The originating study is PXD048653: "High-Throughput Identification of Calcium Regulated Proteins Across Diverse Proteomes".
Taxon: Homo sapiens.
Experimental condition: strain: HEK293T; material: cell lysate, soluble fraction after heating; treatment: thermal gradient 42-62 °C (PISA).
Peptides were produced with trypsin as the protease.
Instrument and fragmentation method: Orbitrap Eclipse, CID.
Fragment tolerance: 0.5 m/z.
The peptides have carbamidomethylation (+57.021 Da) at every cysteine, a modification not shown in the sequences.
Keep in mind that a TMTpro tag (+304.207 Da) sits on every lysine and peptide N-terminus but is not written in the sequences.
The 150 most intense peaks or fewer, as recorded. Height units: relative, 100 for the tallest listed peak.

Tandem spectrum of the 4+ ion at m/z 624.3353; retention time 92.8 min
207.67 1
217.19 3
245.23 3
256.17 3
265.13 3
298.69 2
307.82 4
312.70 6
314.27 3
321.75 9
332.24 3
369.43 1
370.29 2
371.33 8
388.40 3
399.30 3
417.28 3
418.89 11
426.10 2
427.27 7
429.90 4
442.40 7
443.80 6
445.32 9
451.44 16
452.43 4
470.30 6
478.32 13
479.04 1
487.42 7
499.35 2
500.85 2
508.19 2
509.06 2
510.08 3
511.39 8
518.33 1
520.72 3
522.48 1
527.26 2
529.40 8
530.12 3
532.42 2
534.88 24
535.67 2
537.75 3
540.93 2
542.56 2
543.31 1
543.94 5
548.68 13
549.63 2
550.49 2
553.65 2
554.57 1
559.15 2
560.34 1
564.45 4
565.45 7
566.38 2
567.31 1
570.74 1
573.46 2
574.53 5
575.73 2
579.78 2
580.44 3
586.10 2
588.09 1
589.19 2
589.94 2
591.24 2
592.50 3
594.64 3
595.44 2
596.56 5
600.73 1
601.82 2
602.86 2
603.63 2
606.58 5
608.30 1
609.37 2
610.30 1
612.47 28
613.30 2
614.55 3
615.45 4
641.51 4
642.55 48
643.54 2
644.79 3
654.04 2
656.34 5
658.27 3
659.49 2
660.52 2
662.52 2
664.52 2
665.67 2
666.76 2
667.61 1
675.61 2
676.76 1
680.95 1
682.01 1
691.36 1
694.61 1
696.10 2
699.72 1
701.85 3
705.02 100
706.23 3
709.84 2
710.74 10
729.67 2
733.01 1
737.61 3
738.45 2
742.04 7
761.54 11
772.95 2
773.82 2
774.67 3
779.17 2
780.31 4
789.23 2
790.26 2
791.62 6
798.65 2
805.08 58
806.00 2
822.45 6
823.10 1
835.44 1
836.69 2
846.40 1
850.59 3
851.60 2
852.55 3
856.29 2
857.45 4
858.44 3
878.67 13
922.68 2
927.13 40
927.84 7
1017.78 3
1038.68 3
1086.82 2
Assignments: 371.33 y3+, 418.89 y7++, 548.68 y9++, 705.02 y12++, 761.54 y13++, 805.08 y14++, 927.13 y16++, 442.40 b1+, 529.40 b2+, 642.55 b3+, 321.75 b3++, 1086.82 b7+, 511.39 b2-H2O+, 478.32 b6-H2O++, 534.88 b7-H2O++, 878.67 y15++ or b13++, 643.54 b3+ M+1
Leading candidate: HSLPFSLPSQMEPRPDVPR (very strong, 99%)
Modifications: only the fixed ones
Molecular formula: C105[13C]7H177N29[15N]2O31S
Monoisotopic mass: 2493.3123 Da
Mass error: -0.1 ppm
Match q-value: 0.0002
Neutral mass: 2493.312 Da
Stretches of unproven order: P4-F5, P8-Q10, M11-E12, P13-D16, V17-R19